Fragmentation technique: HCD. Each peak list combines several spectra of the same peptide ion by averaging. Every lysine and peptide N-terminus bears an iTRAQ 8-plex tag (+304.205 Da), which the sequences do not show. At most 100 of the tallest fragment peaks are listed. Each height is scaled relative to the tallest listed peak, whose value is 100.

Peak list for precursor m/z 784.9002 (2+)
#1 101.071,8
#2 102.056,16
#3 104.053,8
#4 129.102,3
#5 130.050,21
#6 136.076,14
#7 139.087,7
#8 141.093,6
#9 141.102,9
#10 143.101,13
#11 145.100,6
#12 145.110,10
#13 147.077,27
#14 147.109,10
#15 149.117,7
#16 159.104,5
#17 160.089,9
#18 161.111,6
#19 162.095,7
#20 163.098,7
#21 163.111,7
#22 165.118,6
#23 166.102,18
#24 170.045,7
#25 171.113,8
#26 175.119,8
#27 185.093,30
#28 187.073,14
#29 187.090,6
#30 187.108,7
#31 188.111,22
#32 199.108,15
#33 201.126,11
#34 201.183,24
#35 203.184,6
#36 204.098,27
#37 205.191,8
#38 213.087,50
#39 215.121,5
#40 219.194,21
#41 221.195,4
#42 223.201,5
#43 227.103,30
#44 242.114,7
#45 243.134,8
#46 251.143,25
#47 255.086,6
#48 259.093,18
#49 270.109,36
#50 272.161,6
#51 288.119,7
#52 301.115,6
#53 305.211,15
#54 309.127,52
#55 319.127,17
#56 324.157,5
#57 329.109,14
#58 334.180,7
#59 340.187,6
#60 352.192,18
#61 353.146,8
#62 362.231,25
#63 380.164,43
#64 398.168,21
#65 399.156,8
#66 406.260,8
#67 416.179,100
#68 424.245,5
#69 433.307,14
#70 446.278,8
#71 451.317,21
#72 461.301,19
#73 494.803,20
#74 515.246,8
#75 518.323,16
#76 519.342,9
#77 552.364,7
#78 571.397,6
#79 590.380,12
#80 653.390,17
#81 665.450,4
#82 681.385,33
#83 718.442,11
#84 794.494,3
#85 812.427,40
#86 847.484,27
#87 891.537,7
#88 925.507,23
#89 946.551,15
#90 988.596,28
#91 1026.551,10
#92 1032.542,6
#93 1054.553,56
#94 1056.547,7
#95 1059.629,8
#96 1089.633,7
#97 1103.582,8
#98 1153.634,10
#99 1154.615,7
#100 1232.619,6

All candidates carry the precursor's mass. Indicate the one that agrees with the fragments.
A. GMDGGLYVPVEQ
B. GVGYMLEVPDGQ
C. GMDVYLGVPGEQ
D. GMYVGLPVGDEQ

B, that is, GVGYMLEVPDGQ.

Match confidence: very high
Annotation:
imm(Q)	101.07
imm(E)	102.06
imm(M)	104.05
y1-17	130.05
imm(Y)	136.08
y1	147.08
y2-17	187.07
y2	204.10
int. PDG	270.11
y3-18	301.12
whole tag	305.21
y3	319.13
b1	362.23
y4-18	398.17
y4-17	399.16
y4	416.18
a2	433.31
b2	461.30
y5	515.25
b3	518.32
a4	653.39
b4	681.39
b5	812.43
b6	925.51
a7	1026.55
b7	1054.55
b8	1153.63